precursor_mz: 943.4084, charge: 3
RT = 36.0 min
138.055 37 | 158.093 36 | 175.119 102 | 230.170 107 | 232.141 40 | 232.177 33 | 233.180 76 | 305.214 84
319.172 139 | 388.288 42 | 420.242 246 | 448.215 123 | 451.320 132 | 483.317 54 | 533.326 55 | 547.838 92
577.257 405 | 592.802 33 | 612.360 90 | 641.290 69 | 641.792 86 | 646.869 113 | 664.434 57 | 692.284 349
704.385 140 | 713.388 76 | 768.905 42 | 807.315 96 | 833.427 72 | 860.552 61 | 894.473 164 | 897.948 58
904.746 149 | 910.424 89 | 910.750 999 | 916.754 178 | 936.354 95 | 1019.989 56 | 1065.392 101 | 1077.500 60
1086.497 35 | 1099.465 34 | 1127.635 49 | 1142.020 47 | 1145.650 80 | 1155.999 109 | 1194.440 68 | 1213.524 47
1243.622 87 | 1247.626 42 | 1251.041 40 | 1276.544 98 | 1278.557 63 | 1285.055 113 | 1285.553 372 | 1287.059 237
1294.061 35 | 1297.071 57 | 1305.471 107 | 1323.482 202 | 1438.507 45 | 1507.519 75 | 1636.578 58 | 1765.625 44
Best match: [TMTpro]-DIK[TMTpro]EES[Phospho]DEEEEDDEESGR (prob. 99%)
Molecular formula: C98[13C]14H177N24[15N]4O54P
Mass error: -0.7 ppm
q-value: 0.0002
Taxon: Homo sapiens
Measured neutral mass: 2827.203 Da
Order not fixed by the main ion series: none
Fragment ions: prec-H3PO4+++ = 910.750; y5+ = 577.257; y6+ = 692.284; b1+ = 420.242; y11+ = 1323.482; b7-H3PO4++ = 704.385; y3+ = 319.172; y4+ = 448.215; b6-H3PO4++ = 646.869; y17-H3PO4++ = 1155.999; y11-H2O+ = 1305.471; y1+ = 175.119; y9+ = 1065.392; y7+ = 807.315; y8+ = 936.354; b4++ = 547.838; b5++ = 612.360; intact tag = 305.214; y13-H3PO4+ = 1507.519; b9-H3PO4++ = 833.427; y10+ = 1194.440; b17-H3PO4++ = 1278.557; b13-H3PO4++ = 1077.500; b10-H3PO4++ = 897.948; y14-H3PO4+ = 1636.578; b12-H3PO4++ = 1019.989; b2+ = 533.326; b3++ = 483.317; b14-H3PO4++ = 1142.020; y12+ = 1438.507; y15-H3PO4+ = 1765.625; b8-H3PO4++ = 768.905; y2+ = 232.141; y1-NH3+ = 158.093; y16-H3PO4++ = 1099.465

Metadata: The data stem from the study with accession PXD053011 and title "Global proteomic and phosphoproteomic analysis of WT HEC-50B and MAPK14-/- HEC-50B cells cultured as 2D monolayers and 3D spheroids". Species of origin: Homo sapiens. Sample conditions: strain: HEC-50B; material: cells; time: 12 days culture; extract: phosphopeptides (Fe-NTA enrichment); mixed conditions: wild type and MAPK14 knockout, 2D monolayer and 3D spheroid; fraction: 4. The proteins underwent trypsin digestion. Instrument used: Orbitrap Exploris 480. Fragmentation used: HCD.